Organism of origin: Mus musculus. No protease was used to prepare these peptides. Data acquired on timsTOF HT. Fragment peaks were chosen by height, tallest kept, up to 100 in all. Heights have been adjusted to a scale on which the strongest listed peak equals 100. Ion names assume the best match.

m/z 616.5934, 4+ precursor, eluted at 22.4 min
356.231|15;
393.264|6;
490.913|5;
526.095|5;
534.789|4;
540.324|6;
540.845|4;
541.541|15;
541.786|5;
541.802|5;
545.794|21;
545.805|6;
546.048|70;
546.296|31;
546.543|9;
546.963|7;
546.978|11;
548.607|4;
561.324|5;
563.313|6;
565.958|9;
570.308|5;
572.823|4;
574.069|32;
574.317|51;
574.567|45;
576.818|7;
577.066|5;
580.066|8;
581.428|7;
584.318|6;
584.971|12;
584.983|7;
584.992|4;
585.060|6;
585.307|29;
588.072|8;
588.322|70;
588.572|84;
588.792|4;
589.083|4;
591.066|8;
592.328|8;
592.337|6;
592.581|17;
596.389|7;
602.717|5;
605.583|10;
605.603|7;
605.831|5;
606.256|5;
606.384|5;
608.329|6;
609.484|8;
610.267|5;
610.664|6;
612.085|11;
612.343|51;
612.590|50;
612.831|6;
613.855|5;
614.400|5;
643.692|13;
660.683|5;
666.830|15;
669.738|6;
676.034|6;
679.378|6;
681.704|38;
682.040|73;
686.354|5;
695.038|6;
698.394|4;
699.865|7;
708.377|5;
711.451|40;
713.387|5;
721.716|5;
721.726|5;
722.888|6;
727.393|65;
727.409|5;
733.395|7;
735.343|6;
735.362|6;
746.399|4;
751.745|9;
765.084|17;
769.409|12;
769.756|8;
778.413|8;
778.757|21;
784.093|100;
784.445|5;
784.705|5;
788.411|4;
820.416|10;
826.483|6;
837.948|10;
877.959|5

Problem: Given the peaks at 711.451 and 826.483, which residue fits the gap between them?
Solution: The difference is 115.032, which corresponds to aspartate (D), residue mass 115.027.

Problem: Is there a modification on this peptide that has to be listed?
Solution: No modification to report.

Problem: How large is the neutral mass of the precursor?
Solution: Evaluating 4 × (m/z − 1.00728) gives 2462.344 Da.

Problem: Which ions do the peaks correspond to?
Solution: 614.400 [y5], 711.451 [y6], 356.231 [y6++], 826.483 [y7], 540.324 [y9++], 613.855 [y10++], 679.378 [y11++], 722.888 [y12++], 610.664 [y15+++], 643.692 [y16+++], 681.704 [y17+++], 727.393 [y18+++], 545.794 [y18++++], 765.084 [y19+++], 574.069 [y19++++], 784.093 [y20+++], 588.322 [y20++++], 584.971 [b15+++], 596.389 [y5-H2O], 612.085 [parent-H2O++++], 612.343 [parent-NH3++++], 574.317 [y19++++ isotope], 574.567 [y19++++ 2nd isotope], 588.572 [y20++++ isotope], 612.590 [parent-NH3++++ isotope], 682.040 [y17+++ isotope]

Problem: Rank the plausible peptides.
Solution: LGLHNVRQTSMFPRDPKRLTP
P(correct): 0.99